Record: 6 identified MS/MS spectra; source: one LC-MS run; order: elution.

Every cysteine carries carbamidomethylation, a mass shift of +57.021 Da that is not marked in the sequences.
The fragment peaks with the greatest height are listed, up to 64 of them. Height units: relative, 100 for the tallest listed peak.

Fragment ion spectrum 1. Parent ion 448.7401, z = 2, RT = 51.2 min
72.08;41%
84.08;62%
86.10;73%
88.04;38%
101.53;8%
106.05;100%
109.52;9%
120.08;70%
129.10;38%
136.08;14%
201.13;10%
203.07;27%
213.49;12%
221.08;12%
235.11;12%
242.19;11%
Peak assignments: y1 +S at 106.05 | y2 +D at 221.08 | b2 +KL at 242.19 | y1-18 at 88.04 | y2-18 at 203.07 | internal LS at 201.13 | internal SF at 235.11 | immonium K-17 at 84.08 | immonium L/I at 86.10 | immonium F at 120.08
Peptide call: KLSLSFDS (prob. 0.90)
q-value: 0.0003

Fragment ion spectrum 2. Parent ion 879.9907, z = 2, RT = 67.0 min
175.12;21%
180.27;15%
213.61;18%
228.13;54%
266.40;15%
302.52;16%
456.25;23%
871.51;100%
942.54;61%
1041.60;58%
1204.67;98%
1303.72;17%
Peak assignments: y1 +R at 175.12 | y8 at 871.51 | y9 +A at 942.54 | y10 +V at 1041.60 | y11 +Y at 1204.67 | y12 +V at 1303.72 | b4 at 456.25 | internal VQ at 228.13
Peptide call: EVVQVYVAPATSIVQR (prob. 0.90)
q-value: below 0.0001

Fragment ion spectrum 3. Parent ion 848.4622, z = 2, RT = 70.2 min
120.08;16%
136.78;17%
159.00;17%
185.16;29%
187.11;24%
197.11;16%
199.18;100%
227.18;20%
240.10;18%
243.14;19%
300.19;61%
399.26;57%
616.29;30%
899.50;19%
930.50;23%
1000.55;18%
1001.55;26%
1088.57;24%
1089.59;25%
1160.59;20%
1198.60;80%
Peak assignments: y5 at 616.29 | y11 at 1198.60 | b2 +SV at 187.11 | b3 +L at 300.19 | b4 +V at 399.26
Peptide call: SVLVVPLGESVPDEQK (prob. 0.90)
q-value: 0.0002

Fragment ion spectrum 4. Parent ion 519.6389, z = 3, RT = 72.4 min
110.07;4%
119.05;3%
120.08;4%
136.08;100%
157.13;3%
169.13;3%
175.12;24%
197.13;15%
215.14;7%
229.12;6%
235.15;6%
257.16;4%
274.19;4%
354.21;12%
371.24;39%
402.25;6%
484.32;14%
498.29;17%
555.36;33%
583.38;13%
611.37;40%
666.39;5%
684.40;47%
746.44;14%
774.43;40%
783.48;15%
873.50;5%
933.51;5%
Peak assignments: y1 +R at 175.12 | y2 +V at 274.19 | y3 +P at 371.24 | y4 +I at 484.32 | y5 +A at 555.36 | y6 +E at 684.40 | y7 +V at 783.48 | b4 at 498.29 | b5 +L at 611.37 | b6 +Y at 774.43 | b7 +V at 873.50 | y2-17 at 257.16 | y3-17 at 354.21 | y6-18 at 666.39 | a5 at 583.38 | a6 at 746.44 | internal PV-28 at 169.13 | internal PV at 197.13 | internal VE at 229.12 | immonium Y at 136.08
Peptide call: RLPMLYVEAIPVR (prob. 0.95)

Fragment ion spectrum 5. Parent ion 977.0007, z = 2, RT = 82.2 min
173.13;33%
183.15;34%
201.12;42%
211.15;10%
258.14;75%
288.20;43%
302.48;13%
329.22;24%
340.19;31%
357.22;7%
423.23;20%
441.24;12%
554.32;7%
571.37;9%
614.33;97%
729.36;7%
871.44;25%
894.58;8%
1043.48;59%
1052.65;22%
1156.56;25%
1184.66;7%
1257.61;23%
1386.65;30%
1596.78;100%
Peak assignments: y2 +LR at 288.20 | y5 +PND at 614.33 | y6 +D at 729.36 | y8 +AA at 871.44 | y10 +GD at 1043.48 | y11 +I at 1156.56 | y12 +T at 1257.61 | y13 +E at 1386.65 | y15 +PI at 1596.78 | b2 +SL at 201.12 | b3 +G at 258.14 | b4 +V at 357.22 | a2 at 173.13 | a4 at 329.22 | internal PI-28 at 183.15 | internal PI at 211.15 | internal PIE at 340.19 | internal PIET at 441.24 | internal PIETI at 554.32
Peptide call: SLGVPIETIGDAADPNDLR (prob. 0.99)
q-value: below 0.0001

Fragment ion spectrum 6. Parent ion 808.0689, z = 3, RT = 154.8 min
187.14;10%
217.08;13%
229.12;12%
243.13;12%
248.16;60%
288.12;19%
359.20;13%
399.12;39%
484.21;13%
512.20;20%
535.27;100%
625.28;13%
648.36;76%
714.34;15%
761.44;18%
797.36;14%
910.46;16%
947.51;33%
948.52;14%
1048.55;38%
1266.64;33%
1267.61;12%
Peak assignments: y2 +TK at 248.16 | y5 +GTE at 535.27 | y6 +L at 648.36 | y7 +I at 761.44 | y9 +DA at 947.51 | y10 +T at 1048.55 | y12 +SM at 1266.64 | b7 at 714.34 | y3-18 at 359.20 | b4-18 at 399.12 | b5-18 at 512.20 | b6-18 at 625.28 | b8-18 at 797.36 | b9-18 at 910.46 | internal TD at 217.08 | internal DL at 229.12 | internal LE at 243.13 | internal TDA at 288.12
Peptide call: EGDDLLATLEVSMTDAILGTETK (prob. 0.90)
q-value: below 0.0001

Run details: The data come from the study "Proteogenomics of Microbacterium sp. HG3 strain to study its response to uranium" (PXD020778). The sample was taken from Microbacterium sp. The study examines the proteome of Microbacterium sp. HG3 exposed to 10 µM uranyl nitrate compared with unexposed control cultures. Samples were taken 30 min, 4 h and 24 h after exposure, and spectra were searched against a protein database derived from the strain's complete genome. Conditions of this sample: strain: HG3. The proteins underwent trypsin digestion. The mass spectrometer was Q Exactive HF.